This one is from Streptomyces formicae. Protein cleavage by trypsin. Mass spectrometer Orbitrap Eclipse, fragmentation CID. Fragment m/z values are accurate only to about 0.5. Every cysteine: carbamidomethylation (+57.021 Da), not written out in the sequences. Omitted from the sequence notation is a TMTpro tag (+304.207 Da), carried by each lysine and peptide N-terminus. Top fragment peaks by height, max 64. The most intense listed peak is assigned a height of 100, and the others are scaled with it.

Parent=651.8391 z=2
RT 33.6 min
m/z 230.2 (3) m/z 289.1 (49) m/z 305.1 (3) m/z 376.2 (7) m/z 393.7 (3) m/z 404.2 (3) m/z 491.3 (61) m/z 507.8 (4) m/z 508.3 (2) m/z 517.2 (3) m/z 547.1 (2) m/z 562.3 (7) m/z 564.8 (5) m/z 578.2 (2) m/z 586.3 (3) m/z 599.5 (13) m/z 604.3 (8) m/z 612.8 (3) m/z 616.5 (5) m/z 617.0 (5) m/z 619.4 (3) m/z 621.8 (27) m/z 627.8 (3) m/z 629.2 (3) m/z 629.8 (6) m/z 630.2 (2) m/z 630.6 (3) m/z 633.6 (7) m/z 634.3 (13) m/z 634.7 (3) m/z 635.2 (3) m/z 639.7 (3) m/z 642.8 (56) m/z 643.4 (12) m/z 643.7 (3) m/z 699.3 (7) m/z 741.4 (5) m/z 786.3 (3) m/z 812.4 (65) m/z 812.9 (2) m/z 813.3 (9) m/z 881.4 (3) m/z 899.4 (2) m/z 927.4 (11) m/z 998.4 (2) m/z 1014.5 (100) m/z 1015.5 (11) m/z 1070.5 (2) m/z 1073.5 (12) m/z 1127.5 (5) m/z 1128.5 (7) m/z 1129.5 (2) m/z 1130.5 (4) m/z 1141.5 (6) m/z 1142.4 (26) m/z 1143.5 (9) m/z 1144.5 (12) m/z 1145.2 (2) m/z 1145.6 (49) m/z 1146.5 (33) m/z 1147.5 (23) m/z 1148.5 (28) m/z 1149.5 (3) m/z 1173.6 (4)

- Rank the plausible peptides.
  ADAHSLDGGR, firm

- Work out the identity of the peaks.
  289.1 y3
376.2 b1
404.2 y4
491.3 b2
517.2 y5
562.3 b3
586.3 y6-H2O
604.3 y6
642.8 parent-H2O^2
699.3 b4
741.4 y7
786.3 b5
812.4 y8
881.4 b6-H2O
899.4 b6
927.4 y9
1014.5 b7
1015.5 b7+i
1128.5 b9
1129.5 b9+i

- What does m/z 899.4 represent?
  The peak at m/z 899.4 comes from b6, that is, the first 6 residues (ADAHSL), charge 1+.

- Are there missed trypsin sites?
  No.

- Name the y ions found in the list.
  y3, y4, y5, y6, y7, y8 and y9.